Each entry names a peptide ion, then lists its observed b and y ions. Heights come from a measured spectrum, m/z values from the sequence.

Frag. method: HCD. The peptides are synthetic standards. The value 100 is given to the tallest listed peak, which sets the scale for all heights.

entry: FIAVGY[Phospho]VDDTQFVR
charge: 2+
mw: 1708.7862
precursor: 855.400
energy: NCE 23
mz_array: [175.119,261.160,332.197,421.256,431.265,488.287,549.314,640.271,650.362,689.806,725.324,731.316,765.389,781.866,830.385,880.416,979.484,1060.439,1222.514,1279.535,1378.604,1449.641]
intensity_array: [12,34,60,8,22,2,2,16,9,53,62,4,9,4,3,22,27,3,16,100,28,26]
annotation: ["y1","b2","b3","y3","b4","b5","y4","y10(2+)","y5","y11(2+)","y12(2+)","b6","y6","y13(2+)","b7","y7","y8","b9","y9","y10","y11","y12"]

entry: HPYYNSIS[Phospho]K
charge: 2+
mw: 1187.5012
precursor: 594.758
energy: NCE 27
mz_array: [147.113,235.119,314.111,398.182,526.228,762.321,875.405,1051.450]
intensity_array: [15,100,10,5,12,6,7,27]
annotation: ["y1","b2","y2","b3","y8(2+)","b6","b7","y8"]

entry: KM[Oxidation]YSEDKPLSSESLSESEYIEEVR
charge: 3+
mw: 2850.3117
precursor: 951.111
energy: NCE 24
mz_array: [532.273,706.324,749.840,806.382,808.420,849.898,914.419,937.463,977.468,1022.457,1024.495,1153.537,1240.569,1288.598,1289.573,1362.116]
intensity_array: [20,20,20,60,40,20,40,20,20,20,60,40,100,20,20,40]
annotation: ["y4","b12(2+)","b13(2+)","b14(2+)","y6","b15(2+)","b16(2+)","y7","y17(2+)","b18(2+)","y8","y9","y10","y22(2+)","b22(2+)","y23(2+)"]

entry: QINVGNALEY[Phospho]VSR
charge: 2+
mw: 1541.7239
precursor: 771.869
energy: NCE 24
mz_array: [175.119,242.150,262.151,356.193,361.219,455.261,512.283,594.276,604.249,626.326,651.298,697.363,707.840,733.292,846.376,917.413,1031.456,1088.477,1187.546,1301.589]
intensity_array: [5,22,9,15,8,17,3,9,14,2,21,4,4,21,28,18,18,100,17,38]
annotation: ["y1","b2","y2","b3","y3","b4","b5","y10(2+)","y4","b6","y11(2+)","b7","y12(2+)","y5","y6","y7","y8","y9","y10","y11"]

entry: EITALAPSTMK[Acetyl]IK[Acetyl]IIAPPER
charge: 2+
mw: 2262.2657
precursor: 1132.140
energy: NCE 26
mz_array: [175.119,243.134,344.182,415.219,498.267,528.303,569.304,599.340,682.388,795.472,832.974,868.492,884.472,965.578,1078.662,1185.618,1248.767,1298.702,1379.808,1468.808,1480.856,1567.888,1581.892,1664.940,1735.978,1766.013,1849.062]
intensity_array: [3,3,3,18,90,14,30,18,12,9,21,9,2,15,8,3,7,3,6,2,4,3,1,100,22,1,3]
annotation: ["y1","b2","b3","b4","y4","b5","y5","b6","y6","y7","y14(2+)","y15(2+)","b9","y8","y9","b11","y10","b12","y11","b13","y12","y13","b14","y14","y15","b16","y16"]

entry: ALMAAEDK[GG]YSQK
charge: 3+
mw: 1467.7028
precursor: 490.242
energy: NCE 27
mz_array: [147.113,185.128,275.171,316.169,362.203,384.206,387.206,441.719,458.243,506.241,525.267,541.759,577.278,642.798,699.340,767.405,882.432,1011.474,1082.511,1153.548]
intensity_array: [14,44,6,7,25,3,3,4,1,10,27,49,56,100,6,15,31,29,34,17]
annotation: ["y1","b2","y2","b3","y3","y5(2+)","b4","y6(2+)","b5","y7(2+)","y4","y8(2+)","y9(2+)","y10(2+)","y11(2+)","y5","y6","y7","y8","y9"]

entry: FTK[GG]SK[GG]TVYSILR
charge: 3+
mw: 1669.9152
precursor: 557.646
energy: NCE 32
mz_array: [175.119,249.123,288.203,326.195,401.287,410.719,461.243,488.319,491.261,510.777,578.293,651.382,711.907,750.451,762.431,820.431,851.499,921.479,1180.668]
intensity_array: [12,15,7,2,8,2,3,44,6,3,4,100,4,25,4,5,22,3,5]
annotation: ["y1","b2","y2","y5(2+)","y3","b5(2+)","b6(2+)","y4","b3","b7(2+)","b4","y5","y10(2+)","y6","y11(2+)","b5","y7","b6","y9"]

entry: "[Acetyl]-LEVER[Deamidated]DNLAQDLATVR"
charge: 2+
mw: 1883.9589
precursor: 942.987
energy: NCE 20
mz_array: [175.119,274.187,285.145,375.235,384.213,446.272,513.255,559.356,670.341,674.383,686.863,751.384,785.368,800.918,802.442,865.439,873.479,899.411,986.563,1012.495,1083.532,1100.606,1211.590,1215.633,1326.617,1372.718,1439.701,1501.760,1510.738,1611.786]
intensity_array: [100,26,18,76,33,44,30,12,2,34,9,16,7,22,39,16,66,7,15,63,25,23,6,38,11,17,19,9,24,2]
annotation: ["y1","y2","b2","y3","b3","y4","b4","y5","b5","y6","y12(2+)","y13(2+)","b6","y14(2+)","y7","y15(2+)","y8","b7","y9","b8","b9","y10","b10","y11","b11","y12","b12","y13","b13","b14"]

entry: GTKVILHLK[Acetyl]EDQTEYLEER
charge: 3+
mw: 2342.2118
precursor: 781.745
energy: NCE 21
mz_array: [287.171,304.162,386.240,433.204,499.324,516.832,546.288,581.353,612.408,638.867,702.896,709.352,741.341,749.467,753.420,797.883,817.941,838.394,866.413,899.473,922.955,939.442,956.015,979.497,1020.536,1029.031,1067.500,1085.057,1182.527,1311.570,1481.675]
intensity_array: [9,17,35,46,12,70,14,49,16,65,75,56,15,28,61,37,61,52,42,51,44,59,16,66,29,100,38,11,28,45,12]
annotation: ["b3","y2","b4","y3","b5","b9(2+)","y4","b10(2+)","b6","b11(2+)","b12(2+)","y5","y11(2+)","b7","b13(2+)","y12(2+)","b14(2+)","y6","y13(2+)","b15(2+)","y14(2+)","y7","b16(2+)","y15(2+)","b17(2+)","y16(2+)","y8","b18(2+)","y9","y10","y11"]

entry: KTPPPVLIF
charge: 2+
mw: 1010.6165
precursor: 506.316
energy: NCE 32
mz_array: [166.086,230.150,261.158,279.170,367.234,424.255,588.376,620.377,685.428,733.461,782.481,846.545]
intensity_array: [48,4,16,29,8,13,9,68,9,100,5,7]
annotation: ["y1","b2","b5(2+)","y2","b7(2+)","b4","y5","b6","y6","b7","y7","b8"]

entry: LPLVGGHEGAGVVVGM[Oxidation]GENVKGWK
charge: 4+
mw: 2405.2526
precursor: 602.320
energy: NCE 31
mz_array: [147.113,211.144,324.228,333.192,337.703,366.214,390.214,407.541,423.297,430.735,459.246,466.253,494.764,516.273,518.309,532.763,544.298,561.274,578.294,593.833,610.808,617.377,623.981,642.988,660.342,661.995,671.878,695.018,709.877,731.420,732.713,738.387,765.063,773.906,802.417,860.462,866.938,917.484,931.500,988.521,992.489,1064.519,1087.589,1121.541,1220.609]
intensity_array: [43,100,11,11,7,5,41,5,8,13,14,3,25,7,22,22,25,77,3,21,61,9,5,8,40,39,3,57,7,22,32,20,17,14,20,9,11,46,3,10,10,10,13,47,14]
annotation: ["y1","b2","b3","y2","b7(2+)","y6(2+)","y3","y11(3+)","b4","y7(2+)","y8(2+)","b10(2+)","b11(2+)","y15(3+)","y4","y9(2+)","b12(2+)","y10(2+)","y17(3+)","b13(2+)","y11(2+)","y5","y18(3+)","y19(3+)","y12(2+)","y20(3+)","b15(2+)","y21(3+)","y13(2+)","y6","y22(3+)","y14(2+)","y23(3+)","y15(2+)","y16(2+)","y7","y17(2+)","y8","b10","b11","y20(2+)","y9","b12","y10","y11"]

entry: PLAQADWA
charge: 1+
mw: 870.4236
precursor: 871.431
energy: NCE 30
mz_array: [211.144,276.134,282.181,410.240,481.277,590.257,596.304,782.383]
intensity_array: [52,14,64,72,34,10,100,11]
annotation: ["b2","y2","b3","b4","b5","y5","b6","b7"]

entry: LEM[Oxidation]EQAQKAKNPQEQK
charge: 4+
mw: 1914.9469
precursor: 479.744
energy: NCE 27
mz_array: [147.113,243.134,275.171,315.166,357.537,372.188,390.169,400.223,423.902,509.602,519.212,535.801,558.614,590.621,599.831,601.628,629.325,635.349,647.271,699.378,718.308,763.900]
intensity_array: [10,44,13,11,6,3,13,6,23,5,9,53,100,10,37,48,38,66,20,31,7,33]
annotation: ["y1","b2","y2","y5(2+)","y9(3+)","y6(2+)","b3","y10(3+)","y11(3+)","y13(3+)","b4","y9(2+)","y14(3+)","b15(3+)","y10(2+)","y15(3+)","y5","y11(2+)","b5","y12(2+)","b6","y13(2+)"]